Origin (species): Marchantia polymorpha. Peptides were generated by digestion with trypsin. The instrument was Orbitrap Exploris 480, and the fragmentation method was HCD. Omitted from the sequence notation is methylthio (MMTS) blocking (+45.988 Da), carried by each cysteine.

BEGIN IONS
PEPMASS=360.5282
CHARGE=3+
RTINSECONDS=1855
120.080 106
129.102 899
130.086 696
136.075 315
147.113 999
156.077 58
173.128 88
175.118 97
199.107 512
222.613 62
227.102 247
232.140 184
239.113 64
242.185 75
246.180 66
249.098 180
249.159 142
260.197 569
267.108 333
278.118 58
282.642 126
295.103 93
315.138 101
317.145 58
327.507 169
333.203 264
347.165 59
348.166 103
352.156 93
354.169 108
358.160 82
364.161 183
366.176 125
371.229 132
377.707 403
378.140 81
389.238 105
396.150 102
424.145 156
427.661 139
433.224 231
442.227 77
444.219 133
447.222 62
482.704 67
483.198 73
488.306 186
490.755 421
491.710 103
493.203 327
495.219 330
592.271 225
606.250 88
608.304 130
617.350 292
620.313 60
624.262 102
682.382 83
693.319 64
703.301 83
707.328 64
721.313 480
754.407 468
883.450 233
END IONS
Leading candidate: VPEHEVELK
Posterior probability: 99%
Other possibilities: none found
Molecular formula: C48H78N12O16 | Precursor error: -2.9 ppm | Bonds covered: 8 of 8 | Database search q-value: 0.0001 | Neutral mass: 1078.563 Da
Explained peaks: y1 (147.113), y2 (260.197), y3 (389.238), y4 (488.306), y5 (617.350), y6 (754.407), y6(2+) (377.707), y7 (883.450), y7(2+) (442.227), y8(2+) (490.755), y8(3+) (327.507), b5 (592.271), y1-H2O (129.102), y1-NH3 (130.086), y2-H2O (242.185), y3-H2O (371.229), y7-H2O(2+) (433.224), HEV-H2O internal (348.166), EVE internal (358.160), PEH internal (364.161), HEV internal (366.176), EHE-H2O internal (378.140), EHE internal (396.150), PEHE internal (493.203), EHEV internal (495.219), PEHEVE internal (721.313)